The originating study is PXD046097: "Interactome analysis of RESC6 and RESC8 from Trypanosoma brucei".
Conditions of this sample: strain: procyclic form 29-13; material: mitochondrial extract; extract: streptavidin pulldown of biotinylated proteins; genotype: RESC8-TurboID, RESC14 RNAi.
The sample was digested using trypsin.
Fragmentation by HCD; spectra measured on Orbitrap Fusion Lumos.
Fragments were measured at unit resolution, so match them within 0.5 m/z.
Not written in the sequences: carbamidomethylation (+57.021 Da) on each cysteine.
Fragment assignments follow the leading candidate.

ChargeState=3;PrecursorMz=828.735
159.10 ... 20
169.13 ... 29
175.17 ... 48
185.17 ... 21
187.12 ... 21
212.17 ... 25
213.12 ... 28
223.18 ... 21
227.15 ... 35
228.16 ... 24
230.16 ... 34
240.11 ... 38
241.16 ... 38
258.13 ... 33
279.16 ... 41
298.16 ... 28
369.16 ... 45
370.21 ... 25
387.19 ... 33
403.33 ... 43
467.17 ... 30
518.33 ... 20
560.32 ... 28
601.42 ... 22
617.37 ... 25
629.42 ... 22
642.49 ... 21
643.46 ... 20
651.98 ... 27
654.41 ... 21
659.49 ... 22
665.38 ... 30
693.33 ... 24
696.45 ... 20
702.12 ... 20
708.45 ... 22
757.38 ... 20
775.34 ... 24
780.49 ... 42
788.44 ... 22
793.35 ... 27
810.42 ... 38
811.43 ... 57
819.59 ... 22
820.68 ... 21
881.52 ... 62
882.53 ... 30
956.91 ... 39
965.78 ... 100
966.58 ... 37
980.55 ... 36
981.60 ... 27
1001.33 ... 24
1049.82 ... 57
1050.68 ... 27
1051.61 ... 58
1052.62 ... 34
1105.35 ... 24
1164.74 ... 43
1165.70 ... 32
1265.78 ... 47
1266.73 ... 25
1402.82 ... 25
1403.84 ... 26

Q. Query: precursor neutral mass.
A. Using (m/z − 1.00728) × 3, the mass is 2483.183 Da.

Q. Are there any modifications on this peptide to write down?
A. None.

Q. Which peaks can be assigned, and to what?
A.
m/z 175.17: y1
m/z 230.16: a2
m/z 241.16: b2-NH3
m/z 258.13: b2
m/z 369.16: b3-H2O
m/z 387.19: b3
m/z 403.33: y3
m/z 518.33: y4
m/z 601.42: b11-H2O++
m/z 617.37: y5
m/z 651.98: b12-H2O++
m/z 702.12: y12++
m/z 708.45: b13-H2O++
m/z 780.49: y6
m/z 881.52: y7
m/z 882.53: y7 M+1
m/z 965.78: y17++
m/z 980.55: y8
m/z 981.60: y8 M+1
m/z 1001.33: y18++
m/z 1049.82: y19++
m/z 1051.61: y9
m/z 1052.62: y9 M+1
m/z 1105.35: y20-H2O++
m/z 1164.74: y10
m/z 1165.70: y10 M+1
m/z 1265.78: y11
m/z 1266.73: y11 M+1
m/z 1402.82: y12
m/z 1403.84: y12 M+1

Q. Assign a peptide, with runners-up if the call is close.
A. QEEPAPEATEHTLAVTYVDLDR
P(correct): 0.99
Alternatives: none close

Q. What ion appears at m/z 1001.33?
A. That peak, m/z 1001.33, is y18++: the last 18 residues (APEATEHTLAVTYVDLDR), charge 2+.

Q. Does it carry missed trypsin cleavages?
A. No site was missed.

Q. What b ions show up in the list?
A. b2 and b3.

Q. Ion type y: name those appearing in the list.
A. y1, y3, y4, y5, y6, y7, y8, y9, y10, y11, y12, y17, y18 and y19.